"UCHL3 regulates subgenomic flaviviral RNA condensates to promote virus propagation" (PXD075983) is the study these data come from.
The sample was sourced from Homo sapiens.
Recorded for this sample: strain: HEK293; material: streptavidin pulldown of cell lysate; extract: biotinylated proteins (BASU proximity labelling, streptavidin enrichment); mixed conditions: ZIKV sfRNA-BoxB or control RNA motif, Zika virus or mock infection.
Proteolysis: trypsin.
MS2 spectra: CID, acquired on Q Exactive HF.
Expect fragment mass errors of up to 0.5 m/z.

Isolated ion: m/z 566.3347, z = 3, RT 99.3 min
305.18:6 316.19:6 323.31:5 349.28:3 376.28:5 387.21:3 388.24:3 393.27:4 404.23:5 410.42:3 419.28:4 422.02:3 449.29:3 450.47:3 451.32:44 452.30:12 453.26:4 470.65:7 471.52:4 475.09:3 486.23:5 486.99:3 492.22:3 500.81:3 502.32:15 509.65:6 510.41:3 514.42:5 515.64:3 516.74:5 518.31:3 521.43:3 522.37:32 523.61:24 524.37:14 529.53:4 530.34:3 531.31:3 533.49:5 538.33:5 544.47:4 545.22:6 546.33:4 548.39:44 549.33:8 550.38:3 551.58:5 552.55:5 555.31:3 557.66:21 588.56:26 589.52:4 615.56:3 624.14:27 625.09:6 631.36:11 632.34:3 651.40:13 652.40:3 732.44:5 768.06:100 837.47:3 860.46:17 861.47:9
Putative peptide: [TMTpro]-NVITQWEAK[TMTpro]
P(correct): 99%
Not ruled out: -
Modifications: a TMTpro tag on the N-terminus and a TMTpro tag on K9
Formula: C65[13C]14H127N15[15N]4O21
Matched intensity: 34%
Bond coverage: 7 of 8
From protein: G kinase-anchoring protein 1 (GKAP1, Q5VSY0)
Protein's organism: Homo sapiens
Observed mass: 1695.982 Da
Identified fragments: 451.32: y(1)+, 452.30: y(1)+ isotope, 518.31: b(2)+, 522.37: y(2)+, 588.56: b(7)++, 624.14: b(8)++, 631.36: b(3)+, 632.34: b(3)+ isotope, 651.40: y(3)+, 652.40: y(3)+ isotope, 732.44: b(4)+, 837.47: y(4)+, 860.46: b(5)+, 861.47: b(5)+ isotope